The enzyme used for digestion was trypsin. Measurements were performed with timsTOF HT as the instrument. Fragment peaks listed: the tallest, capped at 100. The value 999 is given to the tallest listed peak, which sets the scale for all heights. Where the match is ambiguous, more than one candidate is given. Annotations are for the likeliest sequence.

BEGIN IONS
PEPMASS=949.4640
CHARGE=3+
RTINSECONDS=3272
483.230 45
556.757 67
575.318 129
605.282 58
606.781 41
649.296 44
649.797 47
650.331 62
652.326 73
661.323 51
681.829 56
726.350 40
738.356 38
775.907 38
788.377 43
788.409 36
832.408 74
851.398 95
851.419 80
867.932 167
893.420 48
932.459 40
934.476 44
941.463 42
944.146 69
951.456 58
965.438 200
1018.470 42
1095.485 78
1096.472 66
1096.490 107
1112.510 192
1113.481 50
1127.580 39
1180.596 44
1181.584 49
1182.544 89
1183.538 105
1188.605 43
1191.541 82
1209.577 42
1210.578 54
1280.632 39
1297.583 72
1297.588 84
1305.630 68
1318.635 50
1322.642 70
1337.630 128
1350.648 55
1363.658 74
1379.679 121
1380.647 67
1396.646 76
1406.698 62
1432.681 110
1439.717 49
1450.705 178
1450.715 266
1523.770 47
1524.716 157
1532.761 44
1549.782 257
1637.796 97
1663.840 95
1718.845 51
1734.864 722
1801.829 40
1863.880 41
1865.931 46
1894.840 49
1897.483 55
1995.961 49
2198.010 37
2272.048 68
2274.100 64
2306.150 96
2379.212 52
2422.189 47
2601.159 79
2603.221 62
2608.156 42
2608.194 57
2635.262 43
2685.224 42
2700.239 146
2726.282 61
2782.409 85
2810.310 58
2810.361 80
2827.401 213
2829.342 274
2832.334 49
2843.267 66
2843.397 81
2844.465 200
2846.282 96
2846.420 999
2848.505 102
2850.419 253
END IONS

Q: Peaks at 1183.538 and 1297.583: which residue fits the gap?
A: Subtraction gives 114.045, which matches the residue mass of asparagine (N) (114.043).

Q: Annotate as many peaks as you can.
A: b_17 1734.864, b_14 1450.715, b_15 1549.782, b_9 965.438, y_9 1112.510, b_17^2+ 867.932, y_14 1524.716, b_25 2700.239, y_5 575.318, b_13 1379.679, b_14-H2O 1432.681, b_10 1096.490, y_10 1183.538, y_15 1637.796, b_16 1663.840, b_8 851.398, b_11-H2O 1191.541, b_24 2601.159, y_9-NH3 1095.485, y_12 1396.646, b_16^2+ 832.408, y_11 1297.583, b_12 1322.642, b_12-NH3 1305.630, b_21 2272.048, y_9^2+ 556.757, b_6 650.331, b_11^2+ 605.282, b_13-NH3^2+ 681.829, b_25^2+ 1350.648, b_11 isotope 1210.578, b_19 1995.961, y_11^2+ isotope 649.797, b_9^2+ 483.230, b_15-NH3 1532.761, y_11^2+ 649.296, y_24-NH3 2635.262, b_18^2+ 941.463, b_11 1209.577, b_18-H2O 1863.880, b_18-H2O^2+ 932.459

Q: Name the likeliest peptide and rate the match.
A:
1) GHLDNISNNMLIGAVNAFNM[Oxidation]ETNNVK - 0.99

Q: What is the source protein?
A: Aconitate hydratase A (D1632_00970, A0A3M7LEP3), residues 583 to 608; it is shared, with other genes numbering 1.

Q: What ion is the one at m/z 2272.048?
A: At m/z 2272.048: b_21, corresponding to the first 21 residues (GHLDNISNNMLIGAVNAFNME), charge 1+.

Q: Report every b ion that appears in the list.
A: b6, b8, b9, b10, b11, b12, b13, b14, b15, b16, b17, b18, b19, b21, b24 and b25.